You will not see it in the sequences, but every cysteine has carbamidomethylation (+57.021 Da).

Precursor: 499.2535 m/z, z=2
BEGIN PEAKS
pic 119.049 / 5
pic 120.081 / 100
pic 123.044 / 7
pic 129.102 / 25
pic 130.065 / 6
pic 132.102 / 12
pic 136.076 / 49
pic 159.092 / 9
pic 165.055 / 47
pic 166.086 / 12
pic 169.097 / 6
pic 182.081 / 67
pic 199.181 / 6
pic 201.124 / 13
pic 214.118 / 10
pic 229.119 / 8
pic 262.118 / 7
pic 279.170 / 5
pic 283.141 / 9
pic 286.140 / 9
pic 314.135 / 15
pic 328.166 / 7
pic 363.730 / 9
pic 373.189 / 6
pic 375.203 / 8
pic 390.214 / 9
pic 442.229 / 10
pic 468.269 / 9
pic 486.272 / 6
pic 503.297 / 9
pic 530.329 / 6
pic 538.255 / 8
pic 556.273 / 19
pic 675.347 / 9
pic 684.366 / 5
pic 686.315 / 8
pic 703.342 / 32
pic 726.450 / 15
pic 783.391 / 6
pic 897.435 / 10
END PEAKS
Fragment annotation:
- 120.08: imm. F
- 136.08: imm. Y
- 182.08: y1
- 262.12: NF internal
- 286.14: a3
- 314.14: b3
- 375.20: NFL internal
- 390.21: KNF internal
- 442.23: b4
- 503.30: KNFL internal
- 556.27: b5
- 675.35: a6
- 684.37: y5
- 686.32: b6-NH3
- 703.34: b6
Call: (ac)-GDVKNFLY
Conf.: confident
PTMs: acetylation on the N-terminus; Molecular formula: C47H68N10O14; Theoretical neutral mass: 996.4916 Da; Precursor mass error: +0.8 ppm; Backbone bonds with an ion: 5 of 7; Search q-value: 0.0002; Organism: Homo sapiens; Precursor neutral mass: 996.492 Da

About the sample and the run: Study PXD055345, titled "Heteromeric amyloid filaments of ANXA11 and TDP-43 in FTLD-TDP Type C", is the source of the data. Sample source (organism): Homo sapiens. Experimental condition: material: prefrontal cortex, sarkosyl-insoluble filament extract; clinical group: FTLD-TDP type C; extract: sarkosyl-insoluble, chymotrypsin digest; fraction: 3. Digest: chymotrypsin. The instrument in this experiment was Q Exactive Plus; ions were fragmented by HCD.